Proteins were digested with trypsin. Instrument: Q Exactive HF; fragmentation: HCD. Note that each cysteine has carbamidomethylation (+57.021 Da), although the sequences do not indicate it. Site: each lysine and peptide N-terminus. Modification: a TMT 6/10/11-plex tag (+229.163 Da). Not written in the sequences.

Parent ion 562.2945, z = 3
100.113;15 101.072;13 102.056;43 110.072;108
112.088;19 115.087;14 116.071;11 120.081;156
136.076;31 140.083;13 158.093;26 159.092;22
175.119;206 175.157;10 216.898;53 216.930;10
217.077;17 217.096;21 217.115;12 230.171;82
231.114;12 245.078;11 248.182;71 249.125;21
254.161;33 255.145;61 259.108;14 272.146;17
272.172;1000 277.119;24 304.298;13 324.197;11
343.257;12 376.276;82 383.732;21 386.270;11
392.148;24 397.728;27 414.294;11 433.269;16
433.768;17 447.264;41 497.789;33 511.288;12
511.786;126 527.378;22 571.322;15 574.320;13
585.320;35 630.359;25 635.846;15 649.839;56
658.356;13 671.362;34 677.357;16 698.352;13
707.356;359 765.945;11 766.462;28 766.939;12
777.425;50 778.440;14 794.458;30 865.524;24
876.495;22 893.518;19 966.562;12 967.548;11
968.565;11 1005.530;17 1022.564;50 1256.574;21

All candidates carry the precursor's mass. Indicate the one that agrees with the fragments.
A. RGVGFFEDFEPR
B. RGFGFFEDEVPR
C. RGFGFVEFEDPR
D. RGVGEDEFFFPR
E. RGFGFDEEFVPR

C fits best.

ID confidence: confident, 99%
Peak annotations: 175.119: y1, 272.172: y2, 386.270: b1, 324.197: b4++, 794.458: b5, 397.728: b5++, 893.518: b6, 447.264: b6++, 1022.564: b7, 511.786: b7++, 585.320: b8++, 649.839: b9++, 707.356: b10++, 158.093: y1-NH3, 254.161: y2-H2O, 255.145: y2-NH3, 630.359: b4-NH3, 777.425: b5-NH3, 876.495: b6-NH3, 1005.530: b7-NH3, 698.352: b10-H2O++, 766.462: a5, 865.524: a6, 245.078: int(ED), 249.125: int(EF-CO), 259.108: int(EF-H2O), 277.119: int(EF), 392.148: int(FED), 102.056: imm. E, 112.088: imm. R-NH3, 120.081: imm. F, 230.171: whole tag